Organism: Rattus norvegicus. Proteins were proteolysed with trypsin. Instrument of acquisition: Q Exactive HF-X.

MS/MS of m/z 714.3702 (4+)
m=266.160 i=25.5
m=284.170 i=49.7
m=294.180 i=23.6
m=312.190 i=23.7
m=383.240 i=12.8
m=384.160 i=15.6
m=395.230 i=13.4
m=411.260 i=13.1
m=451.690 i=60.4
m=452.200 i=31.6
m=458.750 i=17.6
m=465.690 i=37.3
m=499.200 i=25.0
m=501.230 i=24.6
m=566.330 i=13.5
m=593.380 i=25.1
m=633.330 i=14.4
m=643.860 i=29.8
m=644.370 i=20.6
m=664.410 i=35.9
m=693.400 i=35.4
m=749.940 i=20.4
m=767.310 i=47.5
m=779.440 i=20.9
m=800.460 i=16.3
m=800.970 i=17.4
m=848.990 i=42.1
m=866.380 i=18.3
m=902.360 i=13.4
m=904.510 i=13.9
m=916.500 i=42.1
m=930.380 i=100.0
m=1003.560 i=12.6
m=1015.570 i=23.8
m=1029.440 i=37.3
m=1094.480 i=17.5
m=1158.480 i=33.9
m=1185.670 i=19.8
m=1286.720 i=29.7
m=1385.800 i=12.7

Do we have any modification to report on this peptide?
Yes; oxidation on M2.

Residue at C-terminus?
Lysine [K].

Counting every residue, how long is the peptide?
A total of 26 residues.

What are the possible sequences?
VM(+15.99)DHPGNYVEPTIVTGLVHDAPIVHK
ID confidence: 99%

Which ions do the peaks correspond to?
266.160: y2-18; 284.170: y2; 294.180: int. PTI-18; 312.190: int. PTI; 383.240: y3; 384.160: b7^2; 411.260: int. PTIV; 458.750: y8^2; 465.690: b8^2; 499.200: b4; 566.330: y16^3; 593.380: y5; 643.860: y12^2; 664.410: y6; 693.400: y13^2; 749.940: y14^2; 767.310: b7; 779.440: y7; 800.460: y15^2; 848.990: y16^2; 866.380: b8-64; 904.510: y17-18^2; 916.500: y8; 930.380: b8; 1015.570: y9; 1029.440: b9; 1158.480: b10; 1185.670: y11; 1286.720: y12; 1385.800: y13

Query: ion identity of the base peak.
It is b8 at m/z 930.380: the first 8 residues (VMDHPGNY), charge 1+.

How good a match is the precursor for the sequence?
Compared with the calculated m/z (714.3694), the error amounts to +1.2 ppm.